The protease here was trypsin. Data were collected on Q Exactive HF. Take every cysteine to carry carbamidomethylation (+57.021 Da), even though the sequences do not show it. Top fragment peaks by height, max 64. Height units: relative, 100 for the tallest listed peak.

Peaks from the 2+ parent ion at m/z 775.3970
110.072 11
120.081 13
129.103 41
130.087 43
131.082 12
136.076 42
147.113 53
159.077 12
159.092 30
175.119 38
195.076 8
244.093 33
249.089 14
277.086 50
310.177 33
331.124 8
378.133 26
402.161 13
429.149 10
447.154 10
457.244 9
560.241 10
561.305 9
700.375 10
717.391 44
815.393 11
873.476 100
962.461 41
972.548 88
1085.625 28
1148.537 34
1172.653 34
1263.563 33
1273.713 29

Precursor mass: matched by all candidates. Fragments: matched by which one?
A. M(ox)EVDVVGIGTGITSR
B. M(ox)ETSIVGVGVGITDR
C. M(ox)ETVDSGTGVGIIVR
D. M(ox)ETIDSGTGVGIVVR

Option B. Matched b and y ions by option: 3 for A, 10 for B, 5 for C and 5 for D.

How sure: almost certain, 99%
Assignments:
175.12 y1
249.09 a2
277.09 b2
378.13 b3
447.15 b4-H2O
560.24 b5-H2O
561.31 y5
717.39 y7
815.39 b8-H2O
873.48 y9
972.55 y10
1085.63 y11
1172.65 y12
1273.71 y13
Apparently also in the isolation window: ASQDWFDKDFYK [z=2] - y1 147.11, b2 159.08, y2 310.18, b4 402.16, y3 457.24, y7 962.46, y8 1148.54, y9 1263.56